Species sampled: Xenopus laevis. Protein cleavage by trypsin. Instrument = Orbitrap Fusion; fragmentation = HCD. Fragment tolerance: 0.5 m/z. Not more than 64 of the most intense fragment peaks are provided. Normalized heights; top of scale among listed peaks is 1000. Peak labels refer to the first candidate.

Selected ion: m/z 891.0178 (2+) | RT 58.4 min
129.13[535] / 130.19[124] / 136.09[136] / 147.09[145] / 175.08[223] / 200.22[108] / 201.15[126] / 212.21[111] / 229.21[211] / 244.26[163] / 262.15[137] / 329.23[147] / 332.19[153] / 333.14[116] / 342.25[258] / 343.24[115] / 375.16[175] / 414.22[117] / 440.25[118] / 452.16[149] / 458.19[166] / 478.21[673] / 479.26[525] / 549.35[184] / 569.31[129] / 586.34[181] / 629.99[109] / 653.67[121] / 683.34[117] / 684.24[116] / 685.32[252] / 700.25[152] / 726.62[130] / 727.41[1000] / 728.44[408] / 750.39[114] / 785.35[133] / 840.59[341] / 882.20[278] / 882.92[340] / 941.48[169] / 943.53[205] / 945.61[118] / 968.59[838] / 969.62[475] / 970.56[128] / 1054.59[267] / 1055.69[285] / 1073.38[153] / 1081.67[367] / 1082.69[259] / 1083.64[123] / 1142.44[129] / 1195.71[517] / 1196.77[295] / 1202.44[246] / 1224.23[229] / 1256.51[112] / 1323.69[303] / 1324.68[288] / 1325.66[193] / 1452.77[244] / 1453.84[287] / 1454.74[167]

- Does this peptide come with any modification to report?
  None.

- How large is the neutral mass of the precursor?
  1780.021 Da, obtained as 2 × (m/z − 1.00728).

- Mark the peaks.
  175.08 y1 +R, 262.15 y2 +S, 375.16 y3 +L, 727.41 y7, 840.59 y8 +L, 968.59 y9 +Q, 1081.67 y10 +I, 1195.71 y11 +N, 1323.69 y12 +Q, 1452.77 y13 +E, 329.23 b3 +KTV, 458.19 b4 +E, 586.34 b5 +Q, 700.25 b6 +N, 941.48 b8 +IQ, 1054.59 b9 +L, 212.21 b2-H2O, 440.25 b4-H2O, 569.31 b5-NH3, 683.34 b6-NH3, 785.35 a7, 882.20 precursor-H2O(2+), 882.92 precursor-NH3(2+), 728.44 y7+i, 969.62 y9+i, 1082.69 y10+i, 1196.77 y11+i, 1324.68 y12+i

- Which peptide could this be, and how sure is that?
  KTVEQNIQLPAALLSR (confident)

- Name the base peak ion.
  The ion observed at m/z 727.41 is y7. It represents the last 7 residues (PAALLSR), charge 1+.

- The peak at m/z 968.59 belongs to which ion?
  You are looking at y9 at m/z 968.59, which corresponds to the last 9 residues (QLPAALLSR), charge 1+.

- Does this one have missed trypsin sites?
  1 found, after K1.

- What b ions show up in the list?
  b3, b4, b5, b6, b8 and b9.